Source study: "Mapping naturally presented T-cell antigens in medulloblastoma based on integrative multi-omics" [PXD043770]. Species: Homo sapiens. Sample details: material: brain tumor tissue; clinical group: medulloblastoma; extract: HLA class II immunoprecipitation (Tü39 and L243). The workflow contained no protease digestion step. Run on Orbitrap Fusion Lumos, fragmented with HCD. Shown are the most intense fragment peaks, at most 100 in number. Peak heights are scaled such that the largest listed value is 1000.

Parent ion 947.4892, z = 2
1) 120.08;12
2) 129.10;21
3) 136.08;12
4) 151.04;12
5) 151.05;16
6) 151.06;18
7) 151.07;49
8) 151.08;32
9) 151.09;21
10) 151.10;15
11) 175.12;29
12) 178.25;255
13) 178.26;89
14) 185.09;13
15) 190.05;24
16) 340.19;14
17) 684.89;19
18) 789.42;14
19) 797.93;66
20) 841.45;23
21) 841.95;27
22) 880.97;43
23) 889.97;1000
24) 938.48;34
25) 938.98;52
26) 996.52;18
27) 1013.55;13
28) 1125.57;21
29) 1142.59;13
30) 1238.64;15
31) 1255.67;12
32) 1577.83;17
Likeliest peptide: DPSPELLEFTSARYIR
P(correct): 0.99
Modifications: none
Formula: C85H132N22O27
Error: +0.3 ppm
Share of listed intensity explained: 73%
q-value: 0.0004
Neutral mass: 1892.964 Da
Residues whose order the peaks leave open: P4-E5, F9-I15
Explained peaks: {"120.08": "Imm-F", "136.08": "Imm-Y", "175.12": "y1", "185.09": "a2", "340.19": "int PEL", "684.89": "y11++", "789.42": "y13-NH3++", "797.93": "y13++", "841.45": "y14++", "841.95": "y14++ isotope", "880.97": "y15-H2O++", "889.97": "y15++", "938.48": "p-H2O++", "938.98": "p-NH3++", "996.52": "y8-NH3", "1013.55": "y8", "1125.57": "y9-NH3", "1142.59": "y9", "1238.64": "y10-NH3", "1255.67": "y10", "1577.83": "y13-NH3"}